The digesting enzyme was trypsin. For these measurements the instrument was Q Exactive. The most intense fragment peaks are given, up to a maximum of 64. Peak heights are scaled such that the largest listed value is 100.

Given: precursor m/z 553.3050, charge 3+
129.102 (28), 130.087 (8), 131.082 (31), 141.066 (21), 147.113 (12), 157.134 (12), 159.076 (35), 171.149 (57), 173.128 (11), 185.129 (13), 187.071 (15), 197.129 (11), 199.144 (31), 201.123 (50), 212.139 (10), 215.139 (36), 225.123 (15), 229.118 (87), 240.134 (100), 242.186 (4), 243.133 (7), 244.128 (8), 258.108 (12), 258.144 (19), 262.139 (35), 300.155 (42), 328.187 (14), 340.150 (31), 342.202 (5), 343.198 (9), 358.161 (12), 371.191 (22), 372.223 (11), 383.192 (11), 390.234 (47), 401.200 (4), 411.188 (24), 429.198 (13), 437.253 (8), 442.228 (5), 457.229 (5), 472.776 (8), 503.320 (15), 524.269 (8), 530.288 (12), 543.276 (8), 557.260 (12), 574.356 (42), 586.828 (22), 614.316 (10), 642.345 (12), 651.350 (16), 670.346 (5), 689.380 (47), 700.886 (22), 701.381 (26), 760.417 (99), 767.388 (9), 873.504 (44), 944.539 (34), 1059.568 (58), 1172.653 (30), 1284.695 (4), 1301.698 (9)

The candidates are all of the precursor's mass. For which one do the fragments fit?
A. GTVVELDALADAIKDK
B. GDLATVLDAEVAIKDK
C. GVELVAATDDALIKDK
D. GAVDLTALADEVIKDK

Which one? A, GTVVELDALADAIKDK. Matched b and y ions per candidate: 20 for A, 7 for B, 4 for C and 4 for D.

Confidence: 0.99
Fragment annotation: 129.102 [y1-H2O]; 130.087 [y1-NH3]; 131.082 [a2]; 141.066 [b2-H2O]; 147.113 [y1]; 157.134 [AL-CO internal]; 159.076 [b2]; 171.149 [VV-CO internal]; 173.128 [TV-CO internal]; 185.129 [AL internal]; 187.071 [DA internal]; 199.144 [VV internal]; 201.123 [TV internal]; 215.139 [EL-CO internal]; 225.123 [EL-H2O internal]; 229.118 [VE internal]; 240.134 [b3-H2O]; 242.186 [IK internal]; 243.133 [EL internal]; 244.128 [y2-H2O]; 258.108 [ADA internal]; 258.144 [b3]; 262.139 [y2]; 300.155 [LDA internal]; 328.187 [VVE internal]; 340.150 [ELD-H2O internal]; 342.202 [VEL internal]; 358.161 [ELD internal]; 371.191 [DALA internal]; 372.223 [y3-H2O]; 390.234 [y3]; 429.198 [ELDA internal]; 437.253 [y8 2+]; 457.229 [VELD internal]; 472.776 [y9 2+]; 503.320 [y4]; 530.288 [y10 2+]; 574.356 [y5]; 586.828 [y11 2+]; 642.345 [y12-H2O 2+]; 651.350 [y12 2+]; 689.380 [y6]; 700.886 [y13 2+]; 701.381 [y13 2+ M+1]; 760.417 [y7]; 767.388 [b8-H2O]; 873.504 [y8]; 944.539 [y9]; 1059.568 [y10]; 1172.653 [y11]; 1301.698 [y12]